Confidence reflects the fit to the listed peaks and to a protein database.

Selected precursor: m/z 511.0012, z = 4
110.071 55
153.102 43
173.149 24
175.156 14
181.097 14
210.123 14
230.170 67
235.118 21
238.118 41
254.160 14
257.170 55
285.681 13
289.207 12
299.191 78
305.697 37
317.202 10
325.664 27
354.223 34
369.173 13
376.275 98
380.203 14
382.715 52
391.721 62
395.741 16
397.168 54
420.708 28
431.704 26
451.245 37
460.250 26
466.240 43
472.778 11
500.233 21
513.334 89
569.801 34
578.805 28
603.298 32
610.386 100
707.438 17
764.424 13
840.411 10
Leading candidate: (+229.16)-S(+79.97)PRPDHPGT(+79.97)PPHK(+229.16), confident
Elemental formula: C78[13C]8H137N23[15N]2O28P2
Intensity explained: 67%
Backbone bonds with an ion: 8 of 12
Organism: Homo sapiens
Observed mass: 2039.976 Da
Order not shown by the fragments: P2-R3, P4-D5, P7-T9
Fragment ions:
110.071 55 imm. H
153.102 43 unassigned
173.149 24 unassigned
175.156 14 unassigned
181.097 14 unassigned
210.123 14 unassigned
230.170 67 whole tag
235.118 21 int HP
238.118 41 unassigned
254.160 14 int PR
257.170 55 y2++
285.681 13 unassigned
289.207 12 unassigned
299.191 78 unassigned
305.697 37 y3++
317.202 10 unassigned
325.664 27 b3++
354.223 34 y4++
369.173 13 a1
376.275 98 y1
380.203 14 unassigned
382.715 52 b5-H3PO4++
391.721 62 unassigned
395.741 16 y5-H3PO4++
397.168 54 b1
420.708 28 unassigned
431.704 26 b5++
451.245 37 b6-H3PO4++
460.250 26 unassigned
466.240 43 int PRPD
472.778 11 y7-H3PO4++
500.233 21 b6++
513.334 89 y2
569.801 34 unassigned
578.805 28 unassigned
603.298 32 int PRPDH
610.386 100 y3
707.438 17 y4
764.424 13 b5-H3PO4
840.411 10 unassigned

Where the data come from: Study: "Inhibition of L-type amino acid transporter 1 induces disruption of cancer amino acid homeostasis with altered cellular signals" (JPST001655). Sample organism: Homo sapiens. Tryptic phosphopeptides enriched by Fe(III)-IMAC, TMT 10-plex labeled, mixed, high pH C18 fractionated; nano LC-MS/MS on Q Exactive, MS2-based TMT quantitation. Experimental condition: material: biliary tract cancer cells; strain: KKU-100; time: 15 min; extract: Fe(III)-IMAC phosphopeptide enrichment. Peptides were generated by digestion with trypsin. MS used: Q Exactive.